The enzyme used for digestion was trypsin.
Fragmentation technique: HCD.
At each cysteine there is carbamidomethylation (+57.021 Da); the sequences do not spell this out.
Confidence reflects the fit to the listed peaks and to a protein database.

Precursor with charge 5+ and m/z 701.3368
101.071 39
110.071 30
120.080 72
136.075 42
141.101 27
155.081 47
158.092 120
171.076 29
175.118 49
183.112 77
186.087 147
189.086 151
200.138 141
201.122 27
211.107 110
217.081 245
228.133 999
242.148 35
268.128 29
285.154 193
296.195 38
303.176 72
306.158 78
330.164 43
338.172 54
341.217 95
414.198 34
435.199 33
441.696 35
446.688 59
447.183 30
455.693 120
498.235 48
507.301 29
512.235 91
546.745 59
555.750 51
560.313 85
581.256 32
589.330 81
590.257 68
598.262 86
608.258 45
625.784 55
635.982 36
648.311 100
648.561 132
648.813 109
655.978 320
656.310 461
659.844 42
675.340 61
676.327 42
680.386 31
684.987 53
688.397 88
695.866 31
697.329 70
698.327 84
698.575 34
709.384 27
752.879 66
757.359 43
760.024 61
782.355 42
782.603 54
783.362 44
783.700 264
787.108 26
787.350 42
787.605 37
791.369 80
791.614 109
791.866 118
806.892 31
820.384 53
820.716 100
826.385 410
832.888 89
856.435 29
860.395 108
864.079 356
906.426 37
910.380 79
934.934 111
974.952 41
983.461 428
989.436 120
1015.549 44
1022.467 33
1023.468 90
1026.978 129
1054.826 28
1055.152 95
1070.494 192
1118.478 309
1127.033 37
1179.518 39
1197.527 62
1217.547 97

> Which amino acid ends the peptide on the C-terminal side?
The residue is arginine (R).

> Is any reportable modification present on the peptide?
No modifications to list.

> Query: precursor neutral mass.
The value is 3501.648 Da, the product of (m/z − 1.00728) and 5.

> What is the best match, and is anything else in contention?
INIPGNMAHSSQLSSPGFCNTFRPVDDKEQR (prob. 0.99)

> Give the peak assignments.
101.07 = imm Q, 110.07 = imm H, 120.08 = imm F, 158.09 = y1-NH3, 175.12 = y1, 200.14 = a2, 211.11 = b2-NH3, 228.13 = b2, 303.18 = y2, 338.17 = y5++, 341.22 = b3, 560.31 = y4, 608.26 = internal PGNMAH, 655.98 = y16+++, 656.31 = y16+++ isotope, 675.34 = y5, 684.99 = y17+++, 752.88 = y12++, 832.89 = y13++, 906.43 = y14++, 934.93 = y15++, 974.95 = y16-NH3++, 983.46 = y16++, 1022.47 = y27+++, 1026.98 = y17++, 1054.83 = y28+++, 1055.15 = y28+++ isotope, 1070.49 = y18++, 1127.03 = y19++